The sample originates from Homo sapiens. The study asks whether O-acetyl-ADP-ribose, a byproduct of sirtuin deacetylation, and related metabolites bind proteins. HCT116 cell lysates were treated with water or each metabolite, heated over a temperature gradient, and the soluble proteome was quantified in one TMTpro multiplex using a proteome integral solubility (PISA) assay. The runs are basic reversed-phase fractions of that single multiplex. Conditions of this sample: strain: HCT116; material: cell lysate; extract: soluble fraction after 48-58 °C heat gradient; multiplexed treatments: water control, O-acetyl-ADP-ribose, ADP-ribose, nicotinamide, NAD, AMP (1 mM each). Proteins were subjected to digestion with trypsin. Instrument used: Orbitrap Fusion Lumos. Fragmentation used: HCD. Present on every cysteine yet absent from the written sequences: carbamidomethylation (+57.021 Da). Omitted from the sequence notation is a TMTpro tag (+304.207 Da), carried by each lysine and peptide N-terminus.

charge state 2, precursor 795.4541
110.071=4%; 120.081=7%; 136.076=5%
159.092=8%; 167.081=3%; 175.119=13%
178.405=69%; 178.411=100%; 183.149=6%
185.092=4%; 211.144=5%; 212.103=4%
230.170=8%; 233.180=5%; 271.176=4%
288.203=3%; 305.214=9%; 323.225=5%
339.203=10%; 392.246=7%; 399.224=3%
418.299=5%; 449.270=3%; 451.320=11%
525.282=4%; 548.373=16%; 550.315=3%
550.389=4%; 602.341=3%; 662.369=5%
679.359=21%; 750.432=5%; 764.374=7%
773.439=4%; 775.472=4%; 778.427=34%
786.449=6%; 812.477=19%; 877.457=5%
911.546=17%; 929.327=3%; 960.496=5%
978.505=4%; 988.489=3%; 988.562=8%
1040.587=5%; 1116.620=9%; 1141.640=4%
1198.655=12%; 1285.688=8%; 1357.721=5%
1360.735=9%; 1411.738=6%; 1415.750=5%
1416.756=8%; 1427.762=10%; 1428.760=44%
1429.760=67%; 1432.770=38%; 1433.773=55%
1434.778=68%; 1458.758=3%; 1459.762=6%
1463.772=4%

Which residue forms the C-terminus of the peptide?
R, arginine.

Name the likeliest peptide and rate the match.
SGTEVPLQWLR
Estimated confidence: 0.99

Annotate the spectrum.
* 159.092 = immonium W
* 175.119 = y1
* 271.176 = y2-NH3
* 288.203 = y2
* 305.214 = cleaved tag
* 339.203 = internal-PLQ
* 392.246 = b1
* 449.270 = b2
* 525.282 = internal-PLQW
* 550.315 = b3
* 602.341 = y4
* 679.359 = b4
* 750.432 = a5
* 778.427 = b5
* 786.449 = prec-H2O++
* 812.477 = y6
* 911.546 = y7
* 988.562 = b7
* 1040.587 = y8
* 1116.620 = b8
* 1141.640 = y9
* 1198.655 = y10

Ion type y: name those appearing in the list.
y1, y2, y4, y6, y7, y8, y9 and y10.

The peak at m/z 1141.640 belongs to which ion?
The peak at m/z 1141.640 comes from y9, that is, the last 9 residues (TEVPLQWLR), charge 1+.